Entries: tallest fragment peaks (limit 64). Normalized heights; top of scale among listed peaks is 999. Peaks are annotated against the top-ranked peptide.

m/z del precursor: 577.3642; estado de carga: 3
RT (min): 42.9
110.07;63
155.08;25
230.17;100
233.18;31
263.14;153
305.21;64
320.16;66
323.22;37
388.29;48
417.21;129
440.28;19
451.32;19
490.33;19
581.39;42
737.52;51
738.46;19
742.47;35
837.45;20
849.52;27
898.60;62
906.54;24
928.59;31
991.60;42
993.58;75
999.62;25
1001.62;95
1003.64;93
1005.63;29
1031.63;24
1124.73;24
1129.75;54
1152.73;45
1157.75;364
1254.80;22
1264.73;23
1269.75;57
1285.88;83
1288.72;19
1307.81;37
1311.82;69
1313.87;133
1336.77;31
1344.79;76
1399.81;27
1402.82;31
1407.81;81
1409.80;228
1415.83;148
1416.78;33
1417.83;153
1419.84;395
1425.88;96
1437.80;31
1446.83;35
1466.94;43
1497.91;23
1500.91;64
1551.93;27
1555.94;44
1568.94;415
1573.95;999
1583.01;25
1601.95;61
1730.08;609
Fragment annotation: 1730.08 precursor | 263.14 y2 | 1313.87 b4 | 417.21 y4 | 1285.88 a4 | 320.16 y3 | 305.21 tag ion | 737.52 b1 | 849.52 y5 | 906.54 y6
Sequence: (tmtpro)-K(tmtpro)SGK(tmtpro)PGPF
Reliability: probable
Modified residues: a TMTpro tag on the N-terminus, a TMTpro tag on K1 and a TMTpro tag on K4
Monoisotopic mass: 1729.0708 Da
Precursor mass error: -0.0 ppm
Intensity explained: 22%
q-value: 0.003
From protein: Platelet-activating factor acetylhydrolase IB subunit alpha (Pafah1b1, P63004)
Observed mass: 1729.071 Da
Peptide ends: one end was not made by the enzyme
Stretches of unproven order: P7-F8

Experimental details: The material is from Rattus norvegicus. The proteins underwent trypsin digestion. The peptides were measured on Q Exactive HF.